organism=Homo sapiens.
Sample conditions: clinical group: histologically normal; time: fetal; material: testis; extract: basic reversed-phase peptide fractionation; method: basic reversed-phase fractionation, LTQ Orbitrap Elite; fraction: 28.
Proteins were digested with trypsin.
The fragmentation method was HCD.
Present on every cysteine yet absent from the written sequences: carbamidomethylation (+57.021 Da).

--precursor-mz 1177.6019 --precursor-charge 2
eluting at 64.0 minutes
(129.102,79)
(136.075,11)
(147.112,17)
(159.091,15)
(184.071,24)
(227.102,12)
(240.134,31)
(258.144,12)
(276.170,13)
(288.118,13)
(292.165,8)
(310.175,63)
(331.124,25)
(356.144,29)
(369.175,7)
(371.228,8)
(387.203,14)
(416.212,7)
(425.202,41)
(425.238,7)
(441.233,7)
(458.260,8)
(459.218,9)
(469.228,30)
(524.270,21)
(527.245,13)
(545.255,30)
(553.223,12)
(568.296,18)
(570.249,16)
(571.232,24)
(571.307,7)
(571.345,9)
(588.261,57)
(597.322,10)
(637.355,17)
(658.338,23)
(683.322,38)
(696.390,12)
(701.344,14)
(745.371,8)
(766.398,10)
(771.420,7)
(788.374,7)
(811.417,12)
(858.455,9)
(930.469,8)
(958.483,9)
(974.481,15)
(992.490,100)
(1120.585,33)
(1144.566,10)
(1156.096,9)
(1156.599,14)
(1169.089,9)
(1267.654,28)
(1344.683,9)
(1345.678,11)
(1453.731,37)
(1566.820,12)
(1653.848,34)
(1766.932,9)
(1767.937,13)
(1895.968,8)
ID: (carb)-SAEKEISLWFKPEELVDYK
Confidence: high, 99%
Next best: none in contention
Molecular formula: C109H164N24O34 | Monoisotopic mass: 2353.1842 Da | Error: +2.2 ppm | Matched intensity: 80% | From protein: Nucleoside diphosphate kinase B (NME2, P22392) | Species: Homo sapiens | Residues the ladder does not order: S1-E3, P12-E13
Assignments:
129.10	y1-H2O
136.08	Imm-Y
147.11	y1
159.09	Imm-W
184.07	b2-H2O
227.10	int(PE)
240.13	int(EK-H2O)
258.14	int(EK)
276.17	int(FK)
292.17	y2-H2O
310.18	y2
331.12	b3
356.14	int(PEE)
371.23	int(KEI)
387.20	int(SLW)
425.20	y3
458.26	int(KEIS)
459.22	b4
469.23	int(PEEL)
524.27	y4
568.30	int(PEELV)
570.25	b5-H2O
571.23	b5-NH3
588.26	b5
637.36	y5
683.32	int(PEELVD)
701.34	b6
766.40	y6
788.37	b7
974.48	y8-H2O
992.49	y8
1120.59	y9
1169.09	parent-NH3++
1267.65	y10
1344.68	b11-H2O
1345.68	b11-NH3
1453.73	y11
1566.82	y12
1653.85	y13
1766.93	y14
1767.94	y14 iso1
1895.97	y15